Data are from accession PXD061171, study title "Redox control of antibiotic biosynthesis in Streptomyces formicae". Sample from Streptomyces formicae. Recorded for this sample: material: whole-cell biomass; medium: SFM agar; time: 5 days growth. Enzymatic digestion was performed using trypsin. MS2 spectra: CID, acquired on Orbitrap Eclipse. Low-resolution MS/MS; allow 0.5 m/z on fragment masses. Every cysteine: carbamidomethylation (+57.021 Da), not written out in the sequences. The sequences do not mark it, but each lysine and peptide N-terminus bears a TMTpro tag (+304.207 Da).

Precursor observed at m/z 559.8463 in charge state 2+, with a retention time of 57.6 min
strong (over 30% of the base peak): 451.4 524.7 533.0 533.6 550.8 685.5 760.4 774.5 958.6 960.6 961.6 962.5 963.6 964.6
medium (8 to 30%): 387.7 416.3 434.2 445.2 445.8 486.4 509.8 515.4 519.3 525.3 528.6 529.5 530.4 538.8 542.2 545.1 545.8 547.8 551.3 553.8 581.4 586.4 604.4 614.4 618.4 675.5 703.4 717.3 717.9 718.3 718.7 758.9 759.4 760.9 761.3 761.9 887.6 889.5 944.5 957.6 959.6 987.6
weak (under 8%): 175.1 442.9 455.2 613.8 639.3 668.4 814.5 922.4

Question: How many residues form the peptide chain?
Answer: 8 residues.

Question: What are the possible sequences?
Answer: EVAVAIGR (98%)

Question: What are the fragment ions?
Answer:
  550.8 p-H2O^2+
  774.5 b5
  685.5 y7
  703.4 b4
  434.2 b1
  887.6 b6
  944.5 b7
  604.4 b3
  515.4 y5 or b2-H2O
  586.4 y6 or b3-H2O
  416.3 y4
  175.1 y1
  668.4 y7-NH3

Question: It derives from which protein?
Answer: Putative two-component system response regulator (KY5_6621, A0A291QIU3), residues 168 to 175.

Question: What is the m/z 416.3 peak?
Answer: Peak at m/z 416.3, assigned y4: the last 4 residues (AIGR), charge 1+.